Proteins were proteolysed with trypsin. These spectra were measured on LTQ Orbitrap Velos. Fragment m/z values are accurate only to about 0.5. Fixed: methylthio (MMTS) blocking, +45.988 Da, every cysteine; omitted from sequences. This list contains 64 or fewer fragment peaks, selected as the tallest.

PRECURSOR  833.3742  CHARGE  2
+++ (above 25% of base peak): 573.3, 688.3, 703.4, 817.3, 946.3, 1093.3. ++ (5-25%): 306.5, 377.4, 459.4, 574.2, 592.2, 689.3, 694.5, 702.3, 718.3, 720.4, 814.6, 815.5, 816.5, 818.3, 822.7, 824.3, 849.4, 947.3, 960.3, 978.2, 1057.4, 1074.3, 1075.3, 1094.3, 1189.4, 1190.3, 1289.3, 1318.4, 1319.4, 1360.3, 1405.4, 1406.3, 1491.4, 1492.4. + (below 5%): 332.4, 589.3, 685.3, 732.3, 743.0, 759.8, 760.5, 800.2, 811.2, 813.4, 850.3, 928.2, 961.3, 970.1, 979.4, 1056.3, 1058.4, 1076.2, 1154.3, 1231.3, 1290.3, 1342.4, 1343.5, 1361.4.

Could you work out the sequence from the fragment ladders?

At charge 2+, a precursor m/z of 833.3742 gives a neutral mass of 1664.734 Da.

y ions, from the C-terminus, starting at water plus a proton (19.018):
y? 573.3: +554.3 = a stretch of undetermined residues
y? 688.3: +115.0 = D
y? 817.3: +129.0 = E
y? 946.3: +129.0 = E
y? 1074.3: +128.0 = K/Q
y? 1189.4: +115.1 = D
y? 1318.4: +129.0 = E
y? 1405.4: +87.0 = S
Taking the last y ion from MH+ leaves 260.3 = possibly E + M, or F + L/I, or L/I + M(+15.99), or P + Y

The b series goes from the N-terminus, and its starting value is a proton (1.007):
b? 592.2: +591.2 = a stretch of undetermined residues
b? 720.4: +128.2 = K/Q
b? 849.4: +129.0 = E
b? 978.2: +128.8 = E
b? 1093.3: +115.1 = D
b? 1289.3: +196.0 = possibly P + V
b? 1360.3: +71.0 = A
b? 1491.4: +131.1 = M
Gap between the last b ion and the whole peptide (MH+, less water): 156.3 = R

Sequence with mass gaps: [260.3 Da]SED(K/Q)EED[196.0 Da]AMR.

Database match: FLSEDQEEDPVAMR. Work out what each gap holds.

FL weighs 260.152, for the gap of 260.3.
PV weighs 196.121, for the gap of 196.0.
Calculated mass 1664.735 Da; observed 1664.734 Da.

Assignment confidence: very strong, 99%
Annotated peaks:
573.3: y5+
688.3: y6+
817.3: y7+
946.3: y8+
1074.3: y9+
1189.4: y10+
1318.4: y11+
1405.4: y12+
703.4: y12++
759.8: y13++
592.2: b5+
720.4: b6+
849.4: b7+
978.2: b8+
1093.3: b9+
1289.3: b11+
1360.3: b12+
1491.4: b13+
800.2: y7-NH3+
928.2: y8-H2O+
1056.3: y9-H2O+
1057.4: y9-NH3+
702.3: b6-H2O+
960.3: b8-H2O+
1342.4: b12-H2O+
1343.5: b12-NH3+
824.3: parent-H2O++
689.3: y6+ isotope
818.3: y7+ isotope
850.3: b7+ isotope
947.3: y8+ isotope
979.4: b8+ isotope
1058.4: y9-NH3+ isotope
1094.3: b9+ isotope
1290.3: b11+ isotope
1319.4: y11+ isotope
1361.4: b12+ isotope
1406.3: y12+ isotope
1492.4: b13+ isotope